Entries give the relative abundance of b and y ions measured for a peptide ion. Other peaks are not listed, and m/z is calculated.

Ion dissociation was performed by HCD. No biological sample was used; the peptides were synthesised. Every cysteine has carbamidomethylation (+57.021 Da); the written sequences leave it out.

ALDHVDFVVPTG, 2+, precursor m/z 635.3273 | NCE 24
274.140|999 "y3";
996.515|799 "b9";
897.446|240 "b8";
798.378|60 "b7";
373.208|50 "y4";
536.283|40 "b5";
177.087|30 "y2";
498.761|20 "b9^2";
651.310|20 "b6";
547.287|10 "b10^2"

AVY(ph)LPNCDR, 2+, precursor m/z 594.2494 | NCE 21
661.272|999 "y5";
1017.386|719 "y7";
414.142|619 "b3";
527.227|519 "b4";
774.356|390 "y6";
171.113|270 "b2";
558.731|130 "y8^2";
509.197|120 "y7^2";
175.119|40 "y1";
564.219|40 "y4";
331.140|30 "y5^2";
450.177|30 "y3";
290.146|20 "y2";
738.322|10 "b6";
898.353|10 "b7"

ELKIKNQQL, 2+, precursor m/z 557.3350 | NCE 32
243.134|999 "b2";
743.441|879 "y6";
871.536|805 "y7";
436.272|760 "y7^2";
630.357|760 "y5";
427.758|686 "b7^2";
492.814|567 "y8^2";
854.509|462 "b7";
484.313|313 "b4"

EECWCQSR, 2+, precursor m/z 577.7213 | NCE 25
550.240|999 "y4";
736.320|659 "y5";
448.679|629 "y6^2";
896.350|410 "y6";
390.210|400 "y3";
262.151|280 "y2";
259.092|120 "b2";
419.123|110 "b3";
175.119|80 "y1";
368.663|80 "y5^2";
513.200|30 "y7^2";
605.202|20 "b4"

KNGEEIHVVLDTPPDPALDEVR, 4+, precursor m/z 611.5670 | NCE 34
799.431|999 "y7";
617.825|585 "b11^2";
631.341|585 "y5";
400.219|536 "y7^2";
175.119|463 "y1";
404.701|439 "b7^2";
454.235|390 "b8^2";
702.378|366 "y6";
503.769|341 "b9^2";
668.349|341 "b12^2";
518.257|292 "y4";
403.230|244 "y3";
274.187|219 "y2";
554.785|219 "y10^2";
560.311|195 "b10^2";
1011.511|195 "y9";
808.395|146 "b7";
907.463|146 "b8";
581.297|122 "b16^3";
914.458|97 "y8";
1006.532|97 "b9";
671.336|73 "b6";
605.309|49 "y11^2";
716.875|49 "b13^2";
822.915|49 "b15^2";
1335.690|49 "b12";
672.353|24 "y18^3";
715.367|24 "y19^3";
1119.616|24 "b10";
1234.643|24 "b11"

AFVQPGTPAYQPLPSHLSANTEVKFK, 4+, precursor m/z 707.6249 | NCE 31
729.391|999 "y13^2";
834.459|959 "y15^2";
219.113|619 "b2";
318.181|300 "b3";
1023.547|260 "y9";
1064.065|220 "y19^2";
294.181|200 "y2";
869.452|190 "b9";
701.362|160 "b7";
446.240|140 "b4";
1136.631|130 "y10";
422.276|120 "y3";
637.349|120 "y11^2";
1457.775|120 "y13";
521.345|100 "y4";
709.713|90 "y19^3";
785.933|90 "y14^2";
794.753|90 "y22^3";
980.020|90 "y17^2";
870.462|80 "y24^3";
936.515|80 "y8";
147.113|60 "y1";
1015.539|60 "y18^2";
1032.515|60 "b10";
680.865|50 "y12^2";
865.478|50 "y7";
600.314|30 "b6";
743.395|30 "y20^3";
762.402|30 "y21^3";
898.489|30 "y16^2";
919.485|30 "y25^3";
1191.626|30 "y22^2";
251.150|20 "y6^3";
556.642|20 "y15^3";
650.387|20 "y5";
677.362|20 "y18^3";
751.435|20 "y6";
894.462|20 "b25^3";
1114.589|20 "y20^2";
1273.690|20 "y11";
486.596|10 "y13^3";
1143.100|10 "y21^2"

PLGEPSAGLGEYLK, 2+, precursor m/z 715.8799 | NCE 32
1034.552|999 "y10";
397.208|569 "b4";
211.144|490 "b2";
1220.616|400 "y12";
268.166|360 "b3";
147.113|240 "y1";
609.324|170 "y5";
779.430|160 "y7";
517.779|150 "y10^2";
850.467|100 "y8";
937.499|90 "y9";
1333.700|90 "y13";
260.197|80 "y2";
1171.563|70 "b12";
423.260|60 "y3";
722.408|50 "y6";
1008.500|50 "b11";
652.330|40 "b7";
494.261|30 "b5";
552.303|30 "y4";
822.436|30 "b9";
879.457|30 "b10";
581.293|20 "b6";
667.354|20 "y13^2";
1163.594|20 "y11"

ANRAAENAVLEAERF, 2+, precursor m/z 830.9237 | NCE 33
522.267|999 "y4";
1139.580|899 "b11";
748.384|889 "b14^2";
897.454|659 "b9";
322.187|599 "y2";
1048.542|599 "y9";
1319.659|579 "y12";
1248.622|559 "y11";
342.188|539 "b3";
798.385|480 "b8";
764.394|460 "y6";
1339.660|450 "b13";
613.305|420 "b6";
1010.538|310 "b10";
651.310|270 "y5";
738.384|270 "y13^2";
934.499|270 "y8";
863.462|260 "y7";
1210.617|240 "b12";
399.696|220 "b8^2";
1177.585|210 "y10";
186.087|180 "b2";
449.230|180 "b9^2";
727.348|170 "b7";
451.230|150 "y3";
484.263|130 "b5";
413.226|110 "b4"

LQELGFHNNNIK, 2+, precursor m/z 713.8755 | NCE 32
242.150|999 "b2";
943.474|929 "y8";
1185.601|669 "y10";
371.193|639 "b3";
1056.558|450 "y9";
739.385|440 "y6";
602.326|330 "y5";
147.113|270 "y1";
886.453|170 "y7";
593.304|160 "y10^2";
528.783|140 "y9^2";
374.240|120 "y3";
488.283|120 "y4";
260.197|110 "y2";
657.333|100 "y11^2";
472.241|60 "y8^2";
825.425|60 "b7";
370.196|30 "y6^2"

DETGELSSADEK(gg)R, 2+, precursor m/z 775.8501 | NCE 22
906.428|999 "y7";
653.815|599 "y11^2";
1019.512|500 "y8";
819.396|470 "y6";
532.189|330 "b5";
645.273|280 "b6";
661.326|190 "y4";
603.291|180 "y10^2";
245.077|140 "b2";
1205.576|130 "y10";
346.124|120 "b3";
546.299|120 "y3";
417.257|100 "y2";
1148.554|90 "y9";
718.337|80 "y12^2";
175.119|70 "y1";
403.146|50 "b4";
890.374|40 "b9";
1005.401|40 "b10";
1306.623|40 "y11";
510.259|30 "y8^2";
574.781|30 "y9^2";
1134.443|30 "b11";
1376.581|30 "b12"

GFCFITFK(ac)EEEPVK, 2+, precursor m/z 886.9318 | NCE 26
1148.583|999 "y9";
365.128|559 "b3";
343.234|380 "y3";
1047.536|380 "y8";
1261.667|380 "y10";
900.467|320 "y7";
1408.736|230 "y11";
512.196|210 "b4";
730.362|210 "y6";
472.277|120 "y4";
625.280|120 "b5";
601.319|100 "y5";
147.113|90 "y1";
205.097|80 "b2";
726.328|70 "b6";
784.887|50 "y12^2";
873.396|30 "b7";
1568.766|30 "y12";
651.297|20 "b10^2";
1043.502|20 "b8";
1430.630|20 "b11";
246.181|10 "y2";
631.337|10 "y10^2";
1172.544|10 "b9";
1301.587|10 "b10"

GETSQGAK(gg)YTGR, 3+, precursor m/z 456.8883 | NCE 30
496.251|999 "y4";
866.448|689 "y7";
333.188|529 "y3";
187.071|440 "b2";
369.698|240 "y5^2";
738.389|240 "y5";
232.140|180 "y2";
591.797|180 "y10^2";
994.506|150 "y8";
541.273|140 "y9^2";
809.426|130 "y6";
433.728|120 "y7^2";
405.217|90 "y6^2";
497.757|90 "y8^2";
175.119|80 "y1";
288.119|70 "b3";
248.629|30 "y4^2"

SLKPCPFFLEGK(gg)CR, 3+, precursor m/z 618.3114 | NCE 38
634.309|999 "y4";
763.352|989 "y5";
876.436|639 "y6";
586.302|410 "b5";
1023.504|350 "y7";
830.423|230 "b7";
175.119|170 "y1";
335.150|160 "y2";
201.123|150 "b2";
1267.625|140 "y9";
577.287|120 "y3";
977.491|110 "b8";
293.655|80 "b5^2";
1170.572|70 "y8";
342.181|50 "b6^2";
289.147|40 "y3^2";
426.271|40 "b4";
415.715|30 "b7^2";
489.249|20 "b8^2"

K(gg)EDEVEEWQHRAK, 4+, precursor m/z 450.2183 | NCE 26
542.270|999 "y8^2";
591.804|549 "y9^2";
616.257|380 "b4";
477.749|280 "y7^2";
713.839|180 "y11^2";
656.326|140 "y10^2";
487.215|130 "b3";
413.228|110 "y6^2";
372.188|80 "b2";
394.872|70 "y9^3";
511.310|70 "y4";
715.326|70 "b5";
639.369|50 "y5";
374.251|30 "y3";
825.448|30 "y6";
147.113|20 "y1";
186.598|20 "b2^2";
244.111|20 "b3^2";
218.150|10 "y2";
308.632|10 "b4^2";
320.188|10 "y5^2";
778.360|10 "y12^2";
954.490|10 "y7"